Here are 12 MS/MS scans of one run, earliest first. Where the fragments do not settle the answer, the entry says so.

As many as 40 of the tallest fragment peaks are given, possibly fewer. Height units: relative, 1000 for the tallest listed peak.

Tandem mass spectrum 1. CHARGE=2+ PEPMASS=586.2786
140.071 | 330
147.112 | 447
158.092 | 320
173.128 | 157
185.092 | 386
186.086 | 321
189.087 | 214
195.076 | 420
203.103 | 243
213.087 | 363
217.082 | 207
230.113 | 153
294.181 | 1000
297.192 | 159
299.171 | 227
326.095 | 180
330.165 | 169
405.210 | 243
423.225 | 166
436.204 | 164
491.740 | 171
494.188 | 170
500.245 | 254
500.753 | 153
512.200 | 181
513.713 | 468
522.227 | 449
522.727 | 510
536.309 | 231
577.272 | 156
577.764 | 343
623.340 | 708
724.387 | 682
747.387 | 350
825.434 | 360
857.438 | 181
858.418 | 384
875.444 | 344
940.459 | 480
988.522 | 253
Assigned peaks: y1 = 147.112; y2 = 294.181; y3 = 423.225; y4 = 536.309; y5 = 623.340; y6 = 724.387; y7 = 825.434; y8 = 940.459; y3-H2O = 405.210; b2-H2O = 213.087; a2 = 203.103; precursor-NH3++ = 577.272; TS internal = 189.087; TD internal = 217.082; SLE internal = 330.165
Assignment: ETDTTSLEFK as its M+1 isotope
Probability: 90%
Share of listed intensity explained: 45%
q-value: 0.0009
Protein: Fibronectin type-III domain-containing protein (B9G79_13080, A0A1Z3NAC4)
Organism: Bdellovibrio bacteriovorus

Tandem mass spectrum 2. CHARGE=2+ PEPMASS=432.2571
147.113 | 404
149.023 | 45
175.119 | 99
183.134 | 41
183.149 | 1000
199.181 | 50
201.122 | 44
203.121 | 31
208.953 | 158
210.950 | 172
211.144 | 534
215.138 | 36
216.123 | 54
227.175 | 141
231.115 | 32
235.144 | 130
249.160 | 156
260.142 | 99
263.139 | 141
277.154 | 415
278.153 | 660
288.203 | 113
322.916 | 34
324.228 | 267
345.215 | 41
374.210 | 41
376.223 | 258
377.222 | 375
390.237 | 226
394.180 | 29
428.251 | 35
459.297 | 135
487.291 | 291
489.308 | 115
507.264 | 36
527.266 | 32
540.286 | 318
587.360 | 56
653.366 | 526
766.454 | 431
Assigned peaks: y1 = 147.113; y2 = 278.153; y3 = 377.222; y4 = 540.286; y5 = 653.366; y6 = 766.454; b2 = 211.144; b3 = 324.228; b4 = 487.291; y2-H2O = 260.142; a2 = 183.149; a4 = 459.297; LL-CO internal = 199.181; VM-CO internal = 203.121; LL internal = 227.175; VM internal = 231.115; YV-CO internal = 235.144; LY-CO internal = 249.160; YV internal = 263.139; LY internal = 277.154; LYV internal = 376.223; LLY internal = 390.237; YVM internal = 394.180; LLYV internal = 489.308; LYVM internal = 507.264
Assignment: PLLYVMK
Probability: 99%
Share of listed intensity explained: 87%
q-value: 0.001
Protein: Membrane protein insertase YidC (yidC, A0A150WQK8)
Organism: Bdellovibrio bacteriovorus

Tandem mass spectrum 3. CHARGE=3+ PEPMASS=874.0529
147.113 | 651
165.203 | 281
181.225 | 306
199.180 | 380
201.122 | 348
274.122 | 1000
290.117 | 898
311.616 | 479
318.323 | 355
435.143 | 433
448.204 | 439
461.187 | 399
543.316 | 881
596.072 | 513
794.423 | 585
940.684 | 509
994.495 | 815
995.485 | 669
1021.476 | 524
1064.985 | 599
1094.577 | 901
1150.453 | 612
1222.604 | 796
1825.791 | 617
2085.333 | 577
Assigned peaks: y1 = 147.113; y5 = 543.316; y7 = 794.423; y9 = 994.495; y11 = 1222.604; b3 = 290.117
Assignment: AAM[+15.9949]MASSEGGMDIEEVAEHNPDAIK as its M+1 isotope
Probability: 40%
Alternatives: AAMMASSEGGM[+15.9949]DIEEVAEHNPDAIK as its M+1 isotope 30%; AAMM[+15.9949]ASSEGGMDIEEVAEHNPDAIK as its M+1 isotope 20%
Same sequence; the site is what is uncertain.
Protein: Succinate--CoA ligase [ADP-forming] subunit beta (sucC, Q6MGW1)
Organism: Bdellovibrio bacteriovorus

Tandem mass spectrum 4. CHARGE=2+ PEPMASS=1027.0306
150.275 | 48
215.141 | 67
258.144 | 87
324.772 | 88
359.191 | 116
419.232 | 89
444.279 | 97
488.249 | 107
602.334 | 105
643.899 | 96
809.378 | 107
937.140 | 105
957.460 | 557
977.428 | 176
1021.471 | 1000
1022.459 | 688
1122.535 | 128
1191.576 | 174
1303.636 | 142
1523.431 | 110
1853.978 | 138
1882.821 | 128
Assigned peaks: y4 = 419.232; y8 = 809.378; y10 = 1021.471; y12 = 1191.576; b2 = 215.141; b4 = 359.191
Assignment: LTSGLFIQAVPDGSVM[+15.9949]SANK as its M+2 isotope
Probability: 90%
Share of listed intensity explained: 36%
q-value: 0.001
Protein: Chemotaxis protein MotB (B9G79_03135, A0A1Z3N583)
Organism: Bdellovibrio bacteriovorus

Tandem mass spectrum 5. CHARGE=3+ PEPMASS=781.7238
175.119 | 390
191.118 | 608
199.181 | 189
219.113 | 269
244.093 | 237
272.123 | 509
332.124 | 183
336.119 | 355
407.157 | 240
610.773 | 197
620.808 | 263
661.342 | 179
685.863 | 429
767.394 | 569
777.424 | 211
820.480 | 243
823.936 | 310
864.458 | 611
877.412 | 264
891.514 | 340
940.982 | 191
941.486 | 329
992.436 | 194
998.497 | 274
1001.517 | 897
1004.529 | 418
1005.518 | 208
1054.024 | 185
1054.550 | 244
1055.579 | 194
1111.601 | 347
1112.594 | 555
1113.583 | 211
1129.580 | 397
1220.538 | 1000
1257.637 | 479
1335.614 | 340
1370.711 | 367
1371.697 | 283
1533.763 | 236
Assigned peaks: y1 = 175.119; y6 = 777.424; y7 = 864.458; y8 = 1001.517; y9 = 1129.580; y10 = 1257.637; y11 = 1370.711; y11++ = 685.863; y12++ = 767.394; y13++ = 823.936; y15++ = 940.982; y16++ = 998.497; b2 = 219.113; y10-NH3++ = 620.808; y17-NH3++ = 1054.024; a2 = 191.118; QD internal = 244.093; y15++ 13C = 941.486
Assignment: FAQDSFLYLQQHSQFEVVR as its M+1 isotope
Probability: 99%
Share of listed intensity explained: 50%
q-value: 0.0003

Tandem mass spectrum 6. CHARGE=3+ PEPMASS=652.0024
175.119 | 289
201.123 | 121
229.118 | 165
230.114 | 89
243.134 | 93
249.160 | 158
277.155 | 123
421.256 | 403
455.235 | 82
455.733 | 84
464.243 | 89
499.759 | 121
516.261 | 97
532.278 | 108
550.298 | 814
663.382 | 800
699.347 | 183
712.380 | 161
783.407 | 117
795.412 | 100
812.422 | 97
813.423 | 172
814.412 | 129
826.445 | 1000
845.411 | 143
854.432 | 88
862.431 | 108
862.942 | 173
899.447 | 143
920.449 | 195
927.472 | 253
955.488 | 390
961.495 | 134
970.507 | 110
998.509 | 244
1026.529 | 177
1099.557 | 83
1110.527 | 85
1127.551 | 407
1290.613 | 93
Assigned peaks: y1 = 175.119; y3 = 421.256; y4 = 550.298; y5 = 663.382; y6 = 826.445; y7 = 955.488; y8 = 1026.529; y14++ = 862.942; y15++ = 920.449; b2 = 229.118; b4 = 516.261; b6 = 712.380; b7 = 813.423; b8 = 927.472; b8++ = 464.243; b9 = 998.509; b9++ = 499.759; b10 = 1127.551; b11 = 1290.613; y14-NH3++ = 854.432; b7-H2O = 795.412; b8-H2O++ = 455.235; b10-NH3 = 1110.527; a2 = 201.123; a9 = 970.507; a10 = 1099.557; LE internal = 243.134; YL-CO internal = 249.160; YL internal = 277.155; b8-H2O++ 13C = 455.733
Assignment: IDMRPVTNAEYLEFVR as its M+1 isotope
Probability: 99%
Share of listed intensity explained: 85%
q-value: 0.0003
Protein: Sulfatase-modifying factor enzyme-like domain-containing protein (B9G79_06275, A0A1Z3N6U4)
Organism: Bdellovibrio bacteriovorus

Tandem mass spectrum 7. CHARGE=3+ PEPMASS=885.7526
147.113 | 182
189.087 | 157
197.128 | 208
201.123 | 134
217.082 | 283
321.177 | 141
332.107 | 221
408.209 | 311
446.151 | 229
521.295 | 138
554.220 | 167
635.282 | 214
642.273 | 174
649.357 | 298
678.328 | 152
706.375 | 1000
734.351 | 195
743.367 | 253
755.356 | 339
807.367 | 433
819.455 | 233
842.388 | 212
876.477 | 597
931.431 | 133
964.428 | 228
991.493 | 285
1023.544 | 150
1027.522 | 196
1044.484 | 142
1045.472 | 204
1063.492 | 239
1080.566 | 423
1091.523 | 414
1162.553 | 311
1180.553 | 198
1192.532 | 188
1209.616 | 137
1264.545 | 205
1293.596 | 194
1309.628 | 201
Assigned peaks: y1 = 147.113; y5 = 678.328; y6 = 807.367; y9 = 1091.523; y10 = 1162.553; y11 = 1309.628; b2 = 217.082; b4 = 446.151; b6 = 642.273; b7 = 755.356; b8 = 842.388; y6-CH4SO = 743.367; y9-CH4SO = 1027.522; b12-H2O = 1180.553; a2 = 189.087
Assignment: SENDPVLSPTASFFAGNIEM[+15.9949]QQQK as its M+1 isotope
Probability: 90%
Share of listed intensity explained: 37%
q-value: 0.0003
Protein: Serine/threonine protein phosphatase (B9G79_06100, A0A1Z3N6S9)
Organism: Bdellovibrio bacteriovorus

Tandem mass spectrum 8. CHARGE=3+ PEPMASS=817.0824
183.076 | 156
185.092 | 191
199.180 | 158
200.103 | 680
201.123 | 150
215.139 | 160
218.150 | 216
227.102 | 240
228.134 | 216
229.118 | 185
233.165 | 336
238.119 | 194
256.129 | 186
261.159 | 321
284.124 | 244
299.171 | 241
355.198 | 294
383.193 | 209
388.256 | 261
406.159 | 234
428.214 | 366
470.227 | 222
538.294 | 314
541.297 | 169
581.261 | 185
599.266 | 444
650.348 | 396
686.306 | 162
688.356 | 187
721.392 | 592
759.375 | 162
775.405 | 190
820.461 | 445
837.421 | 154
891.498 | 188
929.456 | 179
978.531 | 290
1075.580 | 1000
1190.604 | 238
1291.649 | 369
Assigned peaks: y2 = 218.150; y4 = 388.256; y6 = 650.348; y7 = 721.392; y8 = 820.461; y9 = 891.498; y10 = 978.531; y11 = 1075.580; y11++ = 538.294; y12 = 1190.604; y13 = 1291.649; y17++ = 837.421; b2 = 200.103; b3 = 299.171; b4 = 428.214; b5 = 541.297; b6 = 688.356; b7 = 775.405; y2-NH3 = 201.123; b2-NH3 = 183.076; SP internal = 185.092; PE internal = 227.102; QV internal = 228.134; VE internal = 229.118; IF-CO internal = 233.165; PSA-H2O internal = 238.119; PSA internal = 256.129; IF internal = 261.159; PEG internal = 284.124; PSAV internal = 355.198; PEGV internal = 383.193; PEGVTD internal = 599.266
Assignment: AQVEIFSPEGVTDPSAVAFDAVAK as its M+1 isotope
Probability: 99%
Share of listed intensity explained: 87%
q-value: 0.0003
Protein: Signal recognition particle receptor FtsY (ftsY, A0A1Z3NAD6)
Organism: Bdellovibrio bacteriovorus

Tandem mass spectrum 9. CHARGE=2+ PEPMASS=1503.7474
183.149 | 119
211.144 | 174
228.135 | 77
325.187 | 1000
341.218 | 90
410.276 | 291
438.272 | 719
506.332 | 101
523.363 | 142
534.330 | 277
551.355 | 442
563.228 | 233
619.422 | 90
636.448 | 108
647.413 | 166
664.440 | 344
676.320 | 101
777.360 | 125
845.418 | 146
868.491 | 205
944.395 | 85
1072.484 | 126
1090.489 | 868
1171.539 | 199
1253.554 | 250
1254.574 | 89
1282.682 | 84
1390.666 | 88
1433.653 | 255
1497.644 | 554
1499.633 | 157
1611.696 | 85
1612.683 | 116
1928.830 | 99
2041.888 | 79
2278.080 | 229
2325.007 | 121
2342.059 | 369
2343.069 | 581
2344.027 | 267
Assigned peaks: y5 = 563.228; y6 = 676.320; y7 = 777.360; y10 = 1090.489; y11 = 1253.554; y13 = 1497.644; y14 = 1611.696; y21 = 2342.059; y21++ = 1171.539; b5 = 551.355; b6 = 664.440; y10-H2O = 1072.484; y13-CH4SO = 1433.653; y21-NH3 = 2325.007; b5-NH3 = 534.330; b6-NH3 = 647.413; a5 = 523.363; a6 = 636.448; LP-CO internal = 183.149; LP internal = 211.144; LN internal = 228.135; PLN internal = 325.187; LNI internal = 341.218; LPLN internal = 438.272; y21 13C = 2343.069
Assignment: LLPLNIPGFINTTNPM[+15.9949]YPSETIGDEDK as its M+1 isotope
Probability: 85%
Share of listed intensity explained: 78%
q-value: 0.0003
Protein: Prepilin-type cleavage/methylation domain-containing protein (B9G79_05670, A0A1Z3N6H4)
Organism: Bdellovibrio bacteriovorus

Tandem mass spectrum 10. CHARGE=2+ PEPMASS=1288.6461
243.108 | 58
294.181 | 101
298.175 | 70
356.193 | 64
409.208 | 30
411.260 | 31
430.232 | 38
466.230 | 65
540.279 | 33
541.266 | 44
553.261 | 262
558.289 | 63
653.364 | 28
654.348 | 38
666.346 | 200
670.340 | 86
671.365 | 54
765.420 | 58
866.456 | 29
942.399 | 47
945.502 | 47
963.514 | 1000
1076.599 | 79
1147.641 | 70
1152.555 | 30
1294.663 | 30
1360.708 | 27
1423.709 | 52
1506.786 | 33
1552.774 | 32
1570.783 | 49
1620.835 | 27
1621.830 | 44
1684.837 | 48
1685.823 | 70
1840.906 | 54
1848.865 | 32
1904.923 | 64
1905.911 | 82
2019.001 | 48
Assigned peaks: y2 = 294.181; y3 = 409.208; y4 = 466.230; y5 = 553.261; y6 = 666.346; y7 = 765.420; y8 = 866.456; y9 = 963.514; y10 = 1076.599; y11 = 1147.641; y12 = 1294.663; y13 = 1423.709; y14 = 1570.783; y15 = 1684.837; y17 = 1904.923; b4 = 430.232; b5 = 558.289; b6 = 671.365; b10 = 1152.555; y9-H2O = 945.502; y14-CH4SO = 1506.786; y14-H2O = 1552.774; y15-CH4SO = 1620.835; y17-CH4SO = 1840.906; b3-H2O = 298.175; b5-H2O = 540.279; b5-NH3 = 541.266; b6-H2O = 653.364; b6-NH3 = 654.348; NQ internal = 243.108; LNQ internal = 356.193; IPTV internal = 411.260; y15-CH4SO 13C = 1621.830; y17 13C = 1905.911
Assignment: TTLNQLGYNFEM[+15.9949]AIPTVISGDFK as its M+1 isotope
Probability: 95%
Share of listed intensity explained: 91%
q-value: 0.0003

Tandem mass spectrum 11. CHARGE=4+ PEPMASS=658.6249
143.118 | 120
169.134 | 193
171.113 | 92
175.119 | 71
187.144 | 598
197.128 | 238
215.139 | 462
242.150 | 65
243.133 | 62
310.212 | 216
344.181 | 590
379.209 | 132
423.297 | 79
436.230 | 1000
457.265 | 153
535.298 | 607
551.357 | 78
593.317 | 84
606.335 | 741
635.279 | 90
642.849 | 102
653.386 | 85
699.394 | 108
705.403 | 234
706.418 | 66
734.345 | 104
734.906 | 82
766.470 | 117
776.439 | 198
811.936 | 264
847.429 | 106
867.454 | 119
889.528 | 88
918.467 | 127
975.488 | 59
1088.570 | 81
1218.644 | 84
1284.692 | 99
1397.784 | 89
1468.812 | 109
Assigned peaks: y1 = 175.119; y3 = 379.209; y4 = 436.230; y5 = 535.298; y6 = 606.335; y7 = 705.403; y8 = 776.439; y9 = 889.528; y12 = 1218.644; y16++ = 811.936; b2 = 215.139; b3 = 344.181; b4 = 457.265; b6 = 653.386; b7 = 766.470; b13++ = 706.418; y17-NH3++ = 867.454; b2-H2O = 197.128; a2 = 187.144; GL-CO internal = 143.118; GL internal = 171.113; IQ internal = 242.150; LE internal = 243.133; LPV internal = 310.212; LPVL internal = 423.297; PVLIQ internal = 551.357; PGLHDD internal = 635.279
Assignment: TLELPVLIQPGLHDDVLAVAVGFGR as its M+2 isotope
Probability: 99%
Share of listed intensity explained: 83%
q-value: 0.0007
Protein: Molybdopterin oxidoreductase (B9G79_10835, A0A1Z3N9A3)
Organism: Bdellovibrio bacteriovorus

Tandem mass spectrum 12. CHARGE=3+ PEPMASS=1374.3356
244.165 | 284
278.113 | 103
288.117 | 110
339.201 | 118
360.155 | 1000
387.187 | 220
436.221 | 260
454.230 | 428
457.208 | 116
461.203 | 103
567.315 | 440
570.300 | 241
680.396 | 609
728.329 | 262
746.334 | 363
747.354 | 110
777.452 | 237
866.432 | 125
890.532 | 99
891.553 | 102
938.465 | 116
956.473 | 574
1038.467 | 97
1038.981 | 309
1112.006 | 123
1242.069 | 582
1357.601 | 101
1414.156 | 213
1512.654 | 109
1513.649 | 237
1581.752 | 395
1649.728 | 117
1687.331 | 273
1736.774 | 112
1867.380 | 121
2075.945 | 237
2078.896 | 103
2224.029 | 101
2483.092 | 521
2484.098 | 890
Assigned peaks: y2 = 244.165; y8 = 866.432; y10 = 1038.467; y14++ = 728.329; y15 = 1512.654; y16 = 1649.728; y17 = 1736.774; y20 = 2075.945; y21++ = 1112.006; y23 = 2483.092; y23++ = 1242.069; y30++ = 1581.752; b4 = 387.187; b7 = 746.334; b9 = 956.473; b9-H2O = 938.465; GET internal = 288.117; LPGA internal = 339.201; PFD internal = 360.155; PGAID internal = 454.230; PFDP internal = 457.208; TPFD internal = 461.203; PGAIDL internal = 567.315; y15 13C = 1513.649; y23 13C = 2484.098
Assignment: VGETPFDPLPGAIDLIPYFPELSHGVC[+57.0215]GTGDSFETGTPK as its M+3 isotope
Probability: 90%
Share of listed intensity explained: 72%
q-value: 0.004
Protein: 5'-nucleosidase (B9G79_14285, A0A1Z3NDJ6)
Organism: Bdellovibrio bacteriovorus

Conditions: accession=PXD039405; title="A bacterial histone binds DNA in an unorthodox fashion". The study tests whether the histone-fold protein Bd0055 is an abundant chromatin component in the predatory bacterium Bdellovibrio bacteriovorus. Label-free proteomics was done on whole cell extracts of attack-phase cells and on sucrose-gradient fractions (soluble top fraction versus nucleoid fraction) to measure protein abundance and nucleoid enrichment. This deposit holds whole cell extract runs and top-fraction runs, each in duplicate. Sample conditions: organism: Bdellovibrio bacteriovorus; material: cells; extract: whole cell extract; method: Q Exactive, HCD, 120 min gradient. The protease here was trypsin. These are HCD spectra.